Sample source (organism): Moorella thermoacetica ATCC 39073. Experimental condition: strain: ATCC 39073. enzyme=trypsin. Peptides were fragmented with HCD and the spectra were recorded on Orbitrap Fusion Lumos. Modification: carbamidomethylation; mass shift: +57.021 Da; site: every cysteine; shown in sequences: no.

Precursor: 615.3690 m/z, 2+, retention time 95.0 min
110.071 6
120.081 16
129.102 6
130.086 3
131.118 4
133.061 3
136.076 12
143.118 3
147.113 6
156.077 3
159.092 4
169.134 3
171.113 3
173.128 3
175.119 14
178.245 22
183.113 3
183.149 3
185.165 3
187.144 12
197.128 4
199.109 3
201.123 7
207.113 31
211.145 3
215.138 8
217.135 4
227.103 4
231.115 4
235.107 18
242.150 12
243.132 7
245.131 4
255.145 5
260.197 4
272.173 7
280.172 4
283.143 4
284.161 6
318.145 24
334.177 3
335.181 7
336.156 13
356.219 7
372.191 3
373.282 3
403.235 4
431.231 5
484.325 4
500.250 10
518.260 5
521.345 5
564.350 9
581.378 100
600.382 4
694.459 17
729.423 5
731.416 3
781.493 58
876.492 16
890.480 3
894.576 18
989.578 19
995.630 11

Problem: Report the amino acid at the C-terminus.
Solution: It is arginine (R).

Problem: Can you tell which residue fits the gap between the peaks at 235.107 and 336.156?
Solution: A gap of 101.049 fits threonine (T), residue mass 101.048.

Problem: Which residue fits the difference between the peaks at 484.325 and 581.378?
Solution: The observed gap, 97.053, agrees with the residue mass of proline (P), 97.053.

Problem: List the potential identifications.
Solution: SFTLSIPPLVR
Conf.: 99%

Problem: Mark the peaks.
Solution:
ion	m/z
y(5)	581.378
y(7)	781.493
a(2)	207.113
b(3)-H2O	318.145
y(8)	894.576
b(2)	235.107
y(6)	694.459
imm F	120.081
y(1)	175.119
b(3)	336.156
internal TL-CO	187.144
y(9)	995.630
y(5)-NH3	564.350
internal TL	215.138
internal LS	201.123
b(5)-H2O	518.260
b(4)-H2O	431.231
internal TL-H2O	197.128
y(4)	484.325
internal LS-CO	173.128
internal LS-H2O	183.113
internal IP-CO	183.149
internal IP	211.145

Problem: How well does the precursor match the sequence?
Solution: Calc. m/z 615.3663, error +4.5 ppm.